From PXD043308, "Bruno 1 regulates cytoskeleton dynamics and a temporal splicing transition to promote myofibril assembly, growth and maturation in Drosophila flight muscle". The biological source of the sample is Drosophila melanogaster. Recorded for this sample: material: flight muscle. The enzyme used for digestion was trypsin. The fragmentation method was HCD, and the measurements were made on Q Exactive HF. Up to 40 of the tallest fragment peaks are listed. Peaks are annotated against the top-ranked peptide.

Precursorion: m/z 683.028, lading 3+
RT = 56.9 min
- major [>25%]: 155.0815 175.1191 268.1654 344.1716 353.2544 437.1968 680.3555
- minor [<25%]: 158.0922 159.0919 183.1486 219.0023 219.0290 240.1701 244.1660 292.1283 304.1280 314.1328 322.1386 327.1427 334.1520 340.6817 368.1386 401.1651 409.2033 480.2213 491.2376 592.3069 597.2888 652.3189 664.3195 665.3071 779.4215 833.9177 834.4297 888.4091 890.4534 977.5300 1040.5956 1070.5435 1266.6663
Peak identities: 155.0815 b2, 240.1701 a3, 244.1660 y2, 268.1654 b3, 292.1283 internal YQ, 314.1328 internal PTD, 340.6817 y6^2, 401.1651 internal PTDS, 437.1968 internal PMAH, 597.2888 internal PTDSPV, 680.3555 y6, 779.4215 y7, 833.9177 y15^2, 890.4534 y16^2, 977.5300 b10, 1070.5435 y9, 1266.6663 y11
Call: GPLLPTDSPVYQVPMAHPK
Confidence in the match: good
Molecular formula: C94H147N23O26S; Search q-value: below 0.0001; Neutral mass: 2046.062 Da; Order taken from the database: G1-P2, P5-S8, P9-V10, Y11-Q12, P14-H17, P18-K19